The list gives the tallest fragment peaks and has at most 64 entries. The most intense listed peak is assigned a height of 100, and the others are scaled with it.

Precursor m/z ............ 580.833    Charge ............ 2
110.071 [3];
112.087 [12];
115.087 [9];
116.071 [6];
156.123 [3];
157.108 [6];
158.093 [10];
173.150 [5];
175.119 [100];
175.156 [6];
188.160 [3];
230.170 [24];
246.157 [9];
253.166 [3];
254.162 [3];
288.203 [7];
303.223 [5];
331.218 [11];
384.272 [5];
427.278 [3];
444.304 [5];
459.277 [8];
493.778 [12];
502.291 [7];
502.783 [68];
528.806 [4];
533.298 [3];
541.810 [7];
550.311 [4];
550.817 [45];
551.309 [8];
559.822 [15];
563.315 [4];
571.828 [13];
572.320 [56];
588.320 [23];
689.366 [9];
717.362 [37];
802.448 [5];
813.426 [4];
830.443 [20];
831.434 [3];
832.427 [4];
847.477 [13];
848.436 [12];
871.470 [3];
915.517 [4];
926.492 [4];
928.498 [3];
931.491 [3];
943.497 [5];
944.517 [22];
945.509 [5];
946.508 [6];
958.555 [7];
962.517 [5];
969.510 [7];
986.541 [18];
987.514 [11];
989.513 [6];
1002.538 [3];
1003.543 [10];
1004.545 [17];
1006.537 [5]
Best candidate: (+229.16)-TQEELRR, probability 98%
Mods: a TMT 6/10/11-plex tag on the N-terminus
Elemental formula: C45[13C]4H86N15[15N]O16
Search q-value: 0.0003
Source protein: Desmoplakin (DSP, P15924)
Location: 1650-1656
Peaks accounted for:
| m/z | ion |
|---|---|
| 112.09 | immonium R-17 |
| 157.11 | y1-18 |
| 158.09 | y1-17 |
| 175.12 | y1 |
| 230.17 | intact tag |
| 303.22 | a1 |
| 331.22 | b1 |
| 427.28 | y3-17 |
| 444.30 | y3 |
| 459.28 | b2 |
| 493.78 | b6^2+ |
| 571.83 | parent-18^2+ |
| 572.32 | parent-17^2+ |
| 588.32 | b3 |
| 689.37 | a4 |
| 717.36 | b4 |
| 802.45 | a5 |
| 813.43 | b5-17 |
| 830.44 | b5 |
| 958.56 | a6 |
| 986.54 | b6 |

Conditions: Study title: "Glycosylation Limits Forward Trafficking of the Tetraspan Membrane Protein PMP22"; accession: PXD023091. Organism of origin: Homo sapiens. Sample details: strain: HEK293; material: cell lysate; treatment: anti-myc co-immunoprecipitation (PMP22 bait); extract: anti-myc immunoprecipitate; method: TMT 6-plex, MudPIT LC-MS/MS. Protease for the digest: trypsin. Fragmented by HCD.